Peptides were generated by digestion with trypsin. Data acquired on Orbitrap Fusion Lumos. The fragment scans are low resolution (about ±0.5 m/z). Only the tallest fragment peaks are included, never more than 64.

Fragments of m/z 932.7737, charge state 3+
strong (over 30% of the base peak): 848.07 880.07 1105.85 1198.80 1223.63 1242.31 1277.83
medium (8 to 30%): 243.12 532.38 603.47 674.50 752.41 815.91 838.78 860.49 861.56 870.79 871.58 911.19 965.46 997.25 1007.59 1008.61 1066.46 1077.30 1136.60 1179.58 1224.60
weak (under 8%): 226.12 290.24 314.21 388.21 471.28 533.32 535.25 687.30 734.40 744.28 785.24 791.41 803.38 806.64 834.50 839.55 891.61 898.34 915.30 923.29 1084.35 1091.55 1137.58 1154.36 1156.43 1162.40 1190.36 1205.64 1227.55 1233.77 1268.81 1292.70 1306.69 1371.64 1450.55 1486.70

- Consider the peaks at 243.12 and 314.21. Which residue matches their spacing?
  The gap amounts to 71.09; the matching residue is alanine (A) at residue mass 71.04.

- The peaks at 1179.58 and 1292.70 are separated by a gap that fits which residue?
  The residue mass of leucine or isoleucine (L/I) is 113.08, which matches the gap of 113.12.

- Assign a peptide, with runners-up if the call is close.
  1. NQASWGC(+57.02)GDSLRTALLTSSGEEVAMR - 99%

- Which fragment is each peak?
  226.12 (b2-NH3) | 243.12 (b2) | 314.21 (b3) | 532.38 (b10²⁺) | 734.40 (y6) | 791.41 (y7) | 860.49 (y8-H2O) | 861.56 (y8-H2O isotope) | 911.19 (y17²⁺) | 965.46 (y9) | 997.25 (y19²⁺) | 1066.46 (y10) | 1077.30 (y20²⁺) | 1105.85 (y21²⁺) | 1179.58 (y11) | 1198.80 (y22²⁺) | 1242.31 (y23²⁺) | 1277.83 (y24²⁺) | 1292.70 (y12) | 1486.70 (b14-H2O)

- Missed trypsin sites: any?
  The enzyme failed to cut after R12, giving a count of 1.